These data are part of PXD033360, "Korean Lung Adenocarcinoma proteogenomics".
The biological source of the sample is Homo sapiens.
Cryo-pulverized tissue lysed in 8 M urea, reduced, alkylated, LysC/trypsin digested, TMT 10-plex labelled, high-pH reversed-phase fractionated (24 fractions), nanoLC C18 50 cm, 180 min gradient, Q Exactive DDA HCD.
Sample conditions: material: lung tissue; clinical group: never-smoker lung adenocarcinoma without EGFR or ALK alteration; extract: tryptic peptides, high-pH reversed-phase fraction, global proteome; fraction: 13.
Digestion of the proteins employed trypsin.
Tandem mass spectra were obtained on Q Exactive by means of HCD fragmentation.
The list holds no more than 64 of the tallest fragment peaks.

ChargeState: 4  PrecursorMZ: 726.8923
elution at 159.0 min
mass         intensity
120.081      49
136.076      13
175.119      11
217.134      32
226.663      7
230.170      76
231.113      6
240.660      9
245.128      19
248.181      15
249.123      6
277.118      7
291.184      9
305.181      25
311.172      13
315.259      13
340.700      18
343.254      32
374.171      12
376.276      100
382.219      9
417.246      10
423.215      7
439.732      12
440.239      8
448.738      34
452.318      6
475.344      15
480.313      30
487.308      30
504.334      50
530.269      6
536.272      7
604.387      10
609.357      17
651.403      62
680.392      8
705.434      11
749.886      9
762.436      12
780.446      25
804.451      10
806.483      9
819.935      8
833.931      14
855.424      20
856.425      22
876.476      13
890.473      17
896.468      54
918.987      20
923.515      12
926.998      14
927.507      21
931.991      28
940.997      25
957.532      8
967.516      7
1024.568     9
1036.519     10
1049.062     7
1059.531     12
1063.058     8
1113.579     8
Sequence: (tmt)-LHEATDYPWRPALTPFEFQK(tmt) (confident)
Modified residues: a TMT 6/10/11-plex tag on the N-terminus and a TMT 6/10/11-plex tag on K20; Chemical formula: C132[13C]8H204N30[15N]2O35; Calculated monoisotopic mass: 2903.5376 Da; Bond coverage: 15 of 19; Taxon: Homo sapiens
Fragment matches: 120.081 (imm(F)), 136.076 (imm(Y)), 217.134 (internal PF-28), 230.170 (whole tag), 240.660 (b2(2+)), 245.128 (internal PF), 249.123 (internal FE-28), 277.118 (internal FE), 305.181 (b3(2+)), 315.259 (a1), 340.700 (b4(2+)), 343.254 (b1), 374.171 (internal PFE), 376.276 (y1), 382.219 (b5-18(2+)), 439.732 (b6-18(2+)), 440.239 (internal PWR), 448.738 (b6(2+)), 452.318 (a2), 480.313 (b2), 487.308 (y2-17), 504.334 (y2), 530.269 (b7(2+)), 609.357 (b3), 651.403 (y3), 680.392 (b4), 749.886 (b10(2+)), 762.436 (y4-18), 780.446 (y4), 833.931 (b12(2+)), 890.473 (b13(2+)), 896.468 (b6), 923.515 (y13(2+)), 927.507 (y5), 931.991 (b14-18(2+)), 940.997 (b14(2+)), 1024.568 (y6), 1059.531 (b7), 1063.058 (b16(2+))